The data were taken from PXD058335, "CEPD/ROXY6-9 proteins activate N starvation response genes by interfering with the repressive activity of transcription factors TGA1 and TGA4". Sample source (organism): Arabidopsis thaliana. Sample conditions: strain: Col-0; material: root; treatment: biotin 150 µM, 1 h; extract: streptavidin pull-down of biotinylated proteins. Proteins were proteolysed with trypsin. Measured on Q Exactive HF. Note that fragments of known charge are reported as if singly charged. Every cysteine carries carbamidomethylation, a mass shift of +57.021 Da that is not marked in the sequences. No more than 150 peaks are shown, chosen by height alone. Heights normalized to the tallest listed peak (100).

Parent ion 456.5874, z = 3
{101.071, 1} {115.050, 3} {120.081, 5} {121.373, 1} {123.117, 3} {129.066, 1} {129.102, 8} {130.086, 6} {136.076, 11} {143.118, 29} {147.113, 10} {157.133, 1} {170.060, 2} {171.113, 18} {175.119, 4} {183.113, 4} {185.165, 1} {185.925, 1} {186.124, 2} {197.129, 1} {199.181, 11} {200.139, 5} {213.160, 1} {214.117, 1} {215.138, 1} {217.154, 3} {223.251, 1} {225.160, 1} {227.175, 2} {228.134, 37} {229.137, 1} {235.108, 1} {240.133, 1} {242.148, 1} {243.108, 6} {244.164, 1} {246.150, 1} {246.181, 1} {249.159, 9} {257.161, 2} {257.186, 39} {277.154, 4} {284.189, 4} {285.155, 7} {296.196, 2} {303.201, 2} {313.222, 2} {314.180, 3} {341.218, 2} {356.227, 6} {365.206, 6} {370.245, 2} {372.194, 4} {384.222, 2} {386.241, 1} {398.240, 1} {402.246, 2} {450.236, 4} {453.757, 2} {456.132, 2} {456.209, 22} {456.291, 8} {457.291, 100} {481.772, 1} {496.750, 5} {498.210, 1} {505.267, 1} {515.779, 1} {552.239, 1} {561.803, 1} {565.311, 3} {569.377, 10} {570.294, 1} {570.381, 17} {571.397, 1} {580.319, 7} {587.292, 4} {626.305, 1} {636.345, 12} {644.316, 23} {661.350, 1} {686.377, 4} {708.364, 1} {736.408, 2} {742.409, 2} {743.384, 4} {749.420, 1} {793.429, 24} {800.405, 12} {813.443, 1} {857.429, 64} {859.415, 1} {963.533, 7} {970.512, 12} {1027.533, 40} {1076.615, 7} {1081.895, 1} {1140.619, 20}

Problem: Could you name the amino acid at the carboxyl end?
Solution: Lysine (K)

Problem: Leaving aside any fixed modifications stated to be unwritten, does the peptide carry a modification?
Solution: Yes. On the peptide: oxidation on M12.

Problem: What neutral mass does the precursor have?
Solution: Take the m/z, subtract 1.00728, multiply what remains by 3, and you get 1366.740 Da.

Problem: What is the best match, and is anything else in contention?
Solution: GGILGLGGVGHM[Oxidation]GVK (firm)

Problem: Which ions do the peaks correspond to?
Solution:
* 115.050 = b2
* 129.102 = y1-H2O
* 130.086 = y1-NH3
* 143.118 = int(GI-CO)
* 147.113 = y1
* 171.113 = int(GI)
* 199.181 = int(IL-CO)
* 200.139 = a3
* 214.117 = int(GGV)
* 227.175 = int(IL)
* 228.134 = b3
* 229.137 = b3 13C
* 246.181 = y2
* 285.155 = int(GLGG)
* 303.201 = y3
* 313.222 = a4
* 341.218 = b4
* 370.245 = a5
* 372.194 = y7++
* 386.241 = y4-CH4SO
* 398.240 = b5
* 450.236 = y4
* 580.319 = y6-CH4SO
* 587.292 = y5
* 644.316 = y6
* 736.408 = y8-CH4SO
* 743.384 = y7
* 793.429 = y9-CH4SO
* 800.405 = y8
* 857.429 = y9
* 963.533 = y11-CH4SO
* 970.512 = y10
* 1027.533 = y11
* 1076.615 = y12-CH4SO
* 1140.619 = y12

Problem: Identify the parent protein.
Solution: Cinnamyl alcohol dehydrogenase 4 (CAD4, P48523), residues 185 to 199 (not unique: other genes encoding it, 2).

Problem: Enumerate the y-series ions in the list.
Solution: y1, y2, y3, y4, y5, y6, y7, y8, y9, y10, y11 and y12.

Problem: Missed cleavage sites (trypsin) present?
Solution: No.